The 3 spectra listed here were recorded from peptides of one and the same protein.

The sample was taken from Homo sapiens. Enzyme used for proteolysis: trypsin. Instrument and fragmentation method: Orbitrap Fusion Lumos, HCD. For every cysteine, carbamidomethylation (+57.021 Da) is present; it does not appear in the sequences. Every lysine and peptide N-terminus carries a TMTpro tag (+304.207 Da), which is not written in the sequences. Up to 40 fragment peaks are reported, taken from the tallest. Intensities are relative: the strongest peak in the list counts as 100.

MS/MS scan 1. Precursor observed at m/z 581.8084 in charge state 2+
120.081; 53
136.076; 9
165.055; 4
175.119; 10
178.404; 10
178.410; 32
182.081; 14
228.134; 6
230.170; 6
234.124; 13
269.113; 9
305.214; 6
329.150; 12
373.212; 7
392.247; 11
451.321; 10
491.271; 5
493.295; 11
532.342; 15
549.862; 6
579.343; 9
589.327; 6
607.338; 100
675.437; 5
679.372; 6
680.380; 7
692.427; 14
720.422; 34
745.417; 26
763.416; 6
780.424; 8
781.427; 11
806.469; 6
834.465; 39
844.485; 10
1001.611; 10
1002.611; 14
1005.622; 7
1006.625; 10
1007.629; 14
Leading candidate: STNINFY - near certain, 99%
Assigned peaks: 120.081 imm F, 136.076 imm Y, 182.081 y1+, 228.134 int NI, 305.214 tag ion, 329.150 y2+, 392.247 b1+, 493.295 b2+, 579.343 a3+, 589.327 b3-H2O+, 607.338 b3+, 692.427 a4+, 720.422 b4+, 806.469 a5+, 834.465 b5+

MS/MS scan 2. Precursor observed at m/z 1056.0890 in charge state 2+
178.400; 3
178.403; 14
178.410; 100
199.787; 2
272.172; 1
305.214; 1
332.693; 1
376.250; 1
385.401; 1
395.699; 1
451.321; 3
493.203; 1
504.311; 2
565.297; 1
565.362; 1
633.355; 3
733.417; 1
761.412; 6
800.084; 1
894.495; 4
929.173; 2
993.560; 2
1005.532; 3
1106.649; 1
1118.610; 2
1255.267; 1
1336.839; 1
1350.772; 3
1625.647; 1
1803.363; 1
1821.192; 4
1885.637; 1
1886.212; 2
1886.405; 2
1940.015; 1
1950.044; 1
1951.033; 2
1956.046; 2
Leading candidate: AQEQPFIVSNQNK - near certain, 99%
Assigned peaks: 305.214 tag ion, 376.250 b1+, 451.321 y1+, 504.311 b2+, 565.362 y2+, 633.355 b3+, 733.417 a4+, 761.412 b4+, 894.495 y5+, 993.560 y6+, 1005.532 b6+, 1106.649 y7+, 1118.610 b7+, 1350.772 y9+

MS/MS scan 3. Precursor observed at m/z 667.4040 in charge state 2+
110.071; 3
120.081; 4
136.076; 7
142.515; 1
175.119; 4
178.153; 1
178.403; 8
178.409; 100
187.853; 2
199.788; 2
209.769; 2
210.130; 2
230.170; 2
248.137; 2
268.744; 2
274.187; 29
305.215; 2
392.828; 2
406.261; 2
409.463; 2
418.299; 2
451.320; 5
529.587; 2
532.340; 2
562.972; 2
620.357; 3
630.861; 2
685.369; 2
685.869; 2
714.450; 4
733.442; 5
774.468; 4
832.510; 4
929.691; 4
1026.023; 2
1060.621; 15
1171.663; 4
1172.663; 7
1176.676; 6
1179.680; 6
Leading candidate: ISDLVLDVR - near certain, 99%
Assigned peaks: 175.119 y1+, 274.187 y2+, 305.215 tag ion, 418.299 b1+, 620.357 b3+, 714.450 y6+, 733.442 b4+, 832.510 b5+, 1060.621 b7+

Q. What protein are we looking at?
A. Integrin alpha-2 (ITGA2, P17301).

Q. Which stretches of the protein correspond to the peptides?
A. ISDLVLDVR (796-804), AQEQPFIVSNQNK (809-821), STNINFY (943-949).

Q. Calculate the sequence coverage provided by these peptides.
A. The peptides cover 29 of the 1181 residues, i.e. 2%.